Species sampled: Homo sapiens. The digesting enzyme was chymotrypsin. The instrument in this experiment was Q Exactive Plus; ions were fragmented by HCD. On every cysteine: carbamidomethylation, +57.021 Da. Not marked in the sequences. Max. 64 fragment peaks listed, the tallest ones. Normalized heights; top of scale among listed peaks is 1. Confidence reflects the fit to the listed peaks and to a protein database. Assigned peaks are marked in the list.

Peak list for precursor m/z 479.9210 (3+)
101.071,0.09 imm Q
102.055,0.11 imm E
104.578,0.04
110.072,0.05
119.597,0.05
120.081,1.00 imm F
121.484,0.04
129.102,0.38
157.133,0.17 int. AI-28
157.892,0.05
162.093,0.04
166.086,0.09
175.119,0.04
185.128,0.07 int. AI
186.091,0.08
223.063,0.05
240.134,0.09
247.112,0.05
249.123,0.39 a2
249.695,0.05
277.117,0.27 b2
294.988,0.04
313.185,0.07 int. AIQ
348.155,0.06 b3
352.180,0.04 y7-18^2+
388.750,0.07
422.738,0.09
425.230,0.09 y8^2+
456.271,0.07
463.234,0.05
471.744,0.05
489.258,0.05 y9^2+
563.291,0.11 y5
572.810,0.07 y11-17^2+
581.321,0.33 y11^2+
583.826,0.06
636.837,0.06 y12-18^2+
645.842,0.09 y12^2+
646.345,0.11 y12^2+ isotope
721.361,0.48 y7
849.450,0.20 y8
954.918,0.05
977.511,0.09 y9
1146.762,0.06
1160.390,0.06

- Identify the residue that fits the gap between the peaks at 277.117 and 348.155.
  The gap amounts to 71.038; the matching residue is alanine (A) at residue mass 71.037.

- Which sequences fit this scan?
  FEAIQKGTGARPY (prob. 99%)

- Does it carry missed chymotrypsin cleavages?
  1 left uncut: after F1.